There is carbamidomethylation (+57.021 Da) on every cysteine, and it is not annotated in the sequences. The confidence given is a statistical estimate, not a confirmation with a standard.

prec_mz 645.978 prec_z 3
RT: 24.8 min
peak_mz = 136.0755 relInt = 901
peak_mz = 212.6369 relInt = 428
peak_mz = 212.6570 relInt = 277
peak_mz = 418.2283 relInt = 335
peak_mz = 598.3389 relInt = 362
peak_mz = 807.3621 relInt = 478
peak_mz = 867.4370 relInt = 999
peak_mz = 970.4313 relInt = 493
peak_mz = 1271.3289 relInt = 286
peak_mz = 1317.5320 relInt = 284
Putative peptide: YREGDSVYVGPDGKTHR
Conf.: fairly high, 90%
Modified residues: none | Elemental formula: C83H126N26O28 | Monoisotopic mass: 1934.9235 Da | Matched intensity: 67% | Bonds covered: 4 of 16 | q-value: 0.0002 | Measured neutral mass: 1934.912 Da | Order not fixed by the main ion series: Y1-V7, G10-D12, G13-R17
Annotated peaks: immonium Y 136.0755, y5 598.3389, b7 807.3621, y8 867.4370, b8 970.4313

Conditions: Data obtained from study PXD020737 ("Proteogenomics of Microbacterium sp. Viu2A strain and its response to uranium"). Taxonomy: Microbacterium sp. The sample: strain: Viu2A. Cleavage enzyme: trypsin. Analysis was carried out on Q Exactive HF.